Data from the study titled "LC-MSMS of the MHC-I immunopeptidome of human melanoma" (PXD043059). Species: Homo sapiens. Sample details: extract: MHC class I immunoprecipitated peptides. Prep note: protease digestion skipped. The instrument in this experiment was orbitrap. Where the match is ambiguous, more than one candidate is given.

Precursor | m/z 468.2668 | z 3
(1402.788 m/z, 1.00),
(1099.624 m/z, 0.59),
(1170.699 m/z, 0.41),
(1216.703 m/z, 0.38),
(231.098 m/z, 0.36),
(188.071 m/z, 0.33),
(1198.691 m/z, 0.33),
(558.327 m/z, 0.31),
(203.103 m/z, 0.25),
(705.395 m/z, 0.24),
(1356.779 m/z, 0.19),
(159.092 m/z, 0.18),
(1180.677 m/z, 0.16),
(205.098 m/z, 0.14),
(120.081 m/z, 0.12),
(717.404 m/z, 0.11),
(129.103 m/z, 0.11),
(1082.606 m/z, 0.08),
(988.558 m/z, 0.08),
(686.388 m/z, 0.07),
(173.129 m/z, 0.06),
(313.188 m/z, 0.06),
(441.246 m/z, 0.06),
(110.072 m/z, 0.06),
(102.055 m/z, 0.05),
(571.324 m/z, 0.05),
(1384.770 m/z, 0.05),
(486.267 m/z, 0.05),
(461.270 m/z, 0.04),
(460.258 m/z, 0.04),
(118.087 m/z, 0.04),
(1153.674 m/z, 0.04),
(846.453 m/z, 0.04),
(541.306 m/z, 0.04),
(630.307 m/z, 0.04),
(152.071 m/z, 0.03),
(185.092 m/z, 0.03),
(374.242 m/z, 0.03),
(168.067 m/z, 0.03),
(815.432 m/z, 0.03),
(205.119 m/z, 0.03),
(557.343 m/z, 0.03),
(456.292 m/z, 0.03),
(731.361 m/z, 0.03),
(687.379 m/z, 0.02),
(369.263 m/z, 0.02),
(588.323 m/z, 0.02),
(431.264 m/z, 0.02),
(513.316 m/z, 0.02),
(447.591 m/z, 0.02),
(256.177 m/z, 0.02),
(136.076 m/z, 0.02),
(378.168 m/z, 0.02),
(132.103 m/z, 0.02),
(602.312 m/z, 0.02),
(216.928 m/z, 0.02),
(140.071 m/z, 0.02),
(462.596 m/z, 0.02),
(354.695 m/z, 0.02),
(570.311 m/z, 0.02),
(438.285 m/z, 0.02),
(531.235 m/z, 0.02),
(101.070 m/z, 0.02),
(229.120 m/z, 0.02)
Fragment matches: [(205.098, "y1 +W"), (717.404, "y5"), (846.453, "y6 +E"), (256.177, "b2 +RV"), (369.263, "b3 +L"), (456.292, "b4 +S"), (557.343, "b5 +T"), (686.388, "b6 +E"), (815.432, "b7 +E"), (486.267, "b8++ +R"), (1099.624, "b9 +K"), (1198.691, "b10 +V"), (438.285, "b4-H2O"), (1082.606, "b9-NH3"), (541.306, "b9-H2O++"), (1180.677, "b10-H2O"), (1170.699, "a10"), (462.596, "p-NH3+++"), (1402.788, "p"), (513.316, "ERKV internal"), (102.055, "imm. E"), (159.092, "imm. W")]
Suggested sequence: RVLSTEERKVW
Est. probability: 99%
Formula: C62H103N19O18
Calculated mass: 1401.7728 Da
Error: +4.1 ppm
Bond coverage: 9 of 10
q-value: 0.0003
Protein: WD repeat and HMG-box DNA-binding protein 1 (WDHD1, O75717)
Location: 1055-1065
Taxon: Homo sapiens
Precursor neutral mass: 1401.779 Da